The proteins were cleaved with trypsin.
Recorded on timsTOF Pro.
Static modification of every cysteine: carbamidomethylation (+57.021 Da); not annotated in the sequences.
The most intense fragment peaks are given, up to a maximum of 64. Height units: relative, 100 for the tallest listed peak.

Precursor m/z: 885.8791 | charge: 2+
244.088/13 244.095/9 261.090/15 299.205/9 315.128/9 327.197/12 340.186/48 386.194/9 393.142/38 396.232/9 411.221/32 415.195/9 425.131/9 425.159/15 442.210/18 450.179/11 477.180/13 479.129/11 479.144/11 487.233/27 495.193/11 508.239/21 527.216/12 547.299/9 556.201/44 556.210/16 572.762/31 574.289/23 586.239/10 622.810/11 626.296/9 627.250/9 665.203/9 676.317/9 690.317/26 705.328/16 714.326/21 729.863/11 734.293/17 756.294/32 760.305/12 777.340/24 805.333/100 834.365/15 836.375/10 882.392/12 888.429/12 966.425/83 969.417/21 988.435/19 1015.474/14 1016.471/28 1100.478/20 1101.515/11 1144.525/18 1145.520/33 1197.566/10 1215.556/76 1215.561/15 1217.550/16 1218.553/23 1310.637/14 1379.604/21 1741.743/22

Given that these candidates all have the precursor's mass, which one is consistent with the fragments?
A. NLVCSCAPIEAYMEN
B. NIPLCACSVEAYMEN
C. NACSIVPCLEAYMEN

Option: A; peptide: NLVCSCAPIEAYMEN.

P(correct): 0.99
Interpreted peaks:
m/z 244.095: y2-H2O
m/z 299.205: a3
m/z 327.197: b3
m/z 340.186: internal-PIE
m/z 393.142: y3
m/z 442.210: internal-CAPI
m/z 487.233: b4
m/z 495.193: internal-EAYM
m/z 556.210: y4
m/z 574.289: internal-PIEAY
m/z 627.250: y5
m/z 705.328: internal-PIEAYM
m/z 734.293: b6
m/z 756.294: y6
m/z 777.340: a7
m/z 805.333: b7
m/z 966.425: y8
m/z 1015.474: b9
m/z 1144.525: b10
m/z 1215.556: b11